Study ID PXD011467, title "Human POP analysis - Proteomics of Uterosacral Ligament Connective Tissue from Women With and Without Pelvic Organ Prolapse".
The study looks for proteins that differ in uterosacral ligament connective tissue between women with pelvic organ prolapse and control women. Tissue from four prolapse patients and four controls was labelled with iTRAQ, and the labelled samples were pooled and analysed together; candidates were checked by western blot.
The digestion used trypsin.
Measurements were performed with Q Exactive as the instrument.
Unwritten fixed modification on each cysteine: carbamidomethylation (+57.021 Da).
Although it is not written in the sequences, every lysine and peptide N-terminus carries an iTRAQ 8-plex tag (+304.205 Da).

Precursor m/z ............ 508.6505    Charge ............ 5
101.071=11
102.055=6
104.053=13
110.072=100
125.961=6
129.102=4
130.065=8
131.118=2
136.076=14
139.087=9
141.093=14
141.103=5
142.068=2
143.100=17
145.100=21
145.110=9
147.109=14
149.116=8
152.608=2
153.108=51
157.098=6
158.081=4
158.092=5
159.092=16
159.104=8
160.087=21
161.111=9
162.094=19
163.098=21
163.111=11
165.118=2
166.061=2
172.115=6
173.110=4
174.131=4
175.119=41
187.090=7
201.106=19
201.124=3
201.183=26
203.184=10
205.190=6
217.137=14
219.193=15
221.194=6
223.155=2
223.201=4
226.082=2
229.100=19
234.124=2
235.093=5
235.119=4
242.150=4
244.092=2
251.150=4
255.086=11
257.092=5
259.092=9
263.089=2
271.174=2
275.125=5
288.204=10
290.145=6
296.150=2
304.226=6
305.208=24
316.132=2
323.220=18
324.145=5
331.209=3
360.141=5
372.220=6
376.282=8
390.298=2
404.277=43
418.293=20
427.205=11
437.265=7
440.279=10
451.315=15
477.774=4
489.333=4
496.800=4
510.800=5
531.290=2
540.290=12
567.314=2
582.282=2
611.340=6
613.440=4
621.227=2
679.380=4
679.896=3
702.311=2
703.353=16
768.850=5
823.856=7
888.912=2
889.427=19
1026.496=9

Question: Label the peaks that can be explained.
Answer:
  175.119 y1 +R
  290.145 y2 +D
  427.205 y3 +H
  540.290 y4 +L
  703.353 y5 +Y
  235.119 y5+++
  889.427 y6 +W
  1026.496 y7 +H
  582.282 y8++ +H
  888.912 y13++
  404.277 b1 +V
  158.092 y1-NH3
  702.311 y10-NH3++
  823.856 y12-NH3++
  376.282 a1
  360.141 int(PMM)
  101.071 imm Q
  102.055 imm E
  104.053 imm M
  110.072 imm H
  136.076 imm Y
  159.092 imm W

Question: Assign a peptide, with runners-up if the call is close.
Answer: VPMMLQDQEHHWYLHDR
Chance of being right: 99%

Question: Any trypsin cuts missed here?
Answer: No missed cleavages.